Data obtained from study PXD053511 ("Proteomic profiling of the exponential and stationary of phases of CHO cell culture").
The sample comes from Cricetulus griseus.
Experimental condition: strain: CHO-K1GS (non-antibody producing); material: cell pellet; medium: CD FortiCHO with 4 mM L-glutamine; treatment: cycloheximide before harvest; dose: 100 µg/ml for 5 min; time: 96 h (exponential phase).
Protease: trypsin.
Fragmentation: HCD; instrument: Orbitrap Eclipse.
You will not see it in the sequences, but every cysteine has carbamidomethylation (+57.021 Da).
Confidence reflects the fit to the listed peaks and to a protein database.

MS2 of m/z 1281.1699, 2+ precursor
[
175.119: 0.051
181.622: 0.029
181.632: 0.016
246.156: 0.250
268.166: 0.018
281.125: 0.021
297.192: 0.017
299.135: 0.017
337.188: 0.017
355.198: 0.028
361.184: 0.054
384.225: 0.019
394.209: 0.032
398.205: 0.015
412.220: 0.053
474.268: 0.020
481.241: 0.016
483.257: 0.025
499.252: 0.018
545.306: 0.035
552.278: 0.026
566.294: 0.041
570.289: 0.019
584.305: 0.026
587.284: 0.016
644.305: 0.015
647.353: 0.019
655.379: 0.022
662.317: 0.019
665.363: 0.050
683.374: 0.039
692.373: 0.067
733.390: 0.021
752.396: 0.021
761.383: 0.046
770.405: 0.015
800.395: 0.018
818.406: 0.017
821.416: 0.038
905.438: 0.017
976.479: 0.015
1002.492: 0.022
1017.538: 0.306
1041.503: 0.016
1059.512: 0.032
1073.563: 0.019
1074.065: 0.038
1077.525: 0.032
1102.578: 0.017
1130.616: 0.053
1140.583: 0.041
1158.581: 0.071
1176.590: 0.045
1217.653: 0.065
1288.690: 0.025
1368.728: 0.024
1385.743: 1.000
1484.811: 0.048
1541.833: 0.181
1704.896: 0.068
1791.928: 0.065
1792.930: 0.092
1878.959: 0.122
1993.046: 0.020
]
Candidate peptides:
* VTASGPGLSSYGVPASLPVEFAIDAR, 0.99
Mods: none
Molecular formula: C115H181N29O37
Monoisotopic mass: 2560.3173 Da
Precursor error: +3.1 ppm
Matched intensity: 83%
Bonds covered: 19 of 25
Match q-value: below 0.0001
Observed mass: 2560.325 Da
Residues whose order the peaks leave open: V1-G5, P6-G7, P18-V19
Interpreted peaks: {"y13": 1385.743, "y9": 1017.538, "y2": 246.156, "y15": 1541.833, "y18": 1878.959, "y17 M+1": 1792.930, "b13-18": 1158.581, "y16": 1704.896, "y6": 692.373, "y11": 1217.653, "y17": 1791.928, "y3": 361.184, "y10": 1130.616, "y1": 175.119, "b8-18": 665.363, "y14": 1484.811, "b13": 1176.590, "b8": 683.374, "y21^2+ M+1": 1074.065, "y7": 821.416, "y5": 545.306, "b12-18": 1059.512, "b12": 1077.525, "internal-PGLS": 355.198, "b7-18": 552.278, "y12": 1288.690, "y13-17": 1368.728, "b11-18": 1002.492, "a8": 655.379, "b9-18": 752.396, "y4": 474.268, "b7": 570.289, "y21^2+": 1073.563, "internal-PGL": 268.166, "internal-SGPG": 299.135, "b9": 770.405, "b5-18": 398.205}